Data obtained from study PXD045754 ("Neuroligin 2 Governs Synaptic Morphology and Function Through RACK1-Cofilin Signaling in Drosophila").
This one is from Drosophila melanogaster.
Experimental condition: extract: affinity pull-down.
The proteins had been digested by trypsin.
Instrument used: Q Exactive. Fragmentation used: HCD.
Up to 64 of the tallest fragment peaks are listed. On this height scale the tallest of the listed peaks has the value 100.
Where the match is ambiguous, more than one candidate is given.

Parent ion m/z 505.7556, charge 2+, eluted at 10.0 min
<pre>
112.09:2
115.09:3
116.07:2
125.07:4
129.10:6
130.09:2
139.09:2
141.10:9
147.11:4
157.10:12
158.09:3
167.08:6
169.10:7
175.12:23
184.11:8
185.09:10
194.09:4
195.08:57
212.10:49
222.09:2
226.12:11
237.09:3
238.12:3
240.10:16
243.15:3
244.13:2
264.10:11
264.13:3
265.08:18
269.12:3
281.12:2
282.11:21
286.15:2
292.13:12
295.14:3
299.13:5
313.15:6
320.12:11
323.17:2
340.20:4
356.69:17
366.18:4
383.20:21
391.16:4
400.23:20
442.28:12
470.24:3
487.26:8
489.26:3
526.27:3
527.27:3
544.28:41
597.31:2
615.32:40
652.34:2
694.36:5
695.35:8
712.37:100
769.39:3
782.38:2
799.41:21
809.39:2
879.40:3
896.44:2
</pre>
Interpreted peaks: 112.09 -> imm(R-NH3), 141.10 -> internal PA-CO, 157.10 -> internal PS-CO, 158.09 -> y1-NH3, 167.08 -> internal PS-H2O, 169.10 -> internal PA, 175.12 -> y1, 184.11 -> a2, 185.09 -> internal PS, 194.09 -> b2-H2O, 195.08 -> b2-NH3, 212.10 -> b2, 226.12 -> internal PQ, 264.13 -> y5-NH3²⁺, 281.12 -> b3-H2O, 282.11 -> b3-NH3, 286.15 -> y2-NH3, 295.14 -> internal SPQ-H2O, 299.13 -> b3, 313.15 -> internal SPQ, 356.69 -> y7²⁺, 383.20 -> y3-NH3, 400.23 -> y3, 470.24 -> y4-NH3, 487.26 -> y4, 526.27 -> y5-H2O, 544.28 -> y5, 597.31 -> y6-H2O, 615.32 -> y6, 694.36 -> y7-H2O, 695.35 -> y7-NH3, 712.37 -> y7, 782.38 -> y8-NH3, 799.41 -> y8
Match: NPSPAGSPQR
Estimated probability: 99%
Formula: C41H67N15O15
Monoisotopic mass: 1009.4941 Da
Error: +2.5 ppm
Explained intensity: 78%
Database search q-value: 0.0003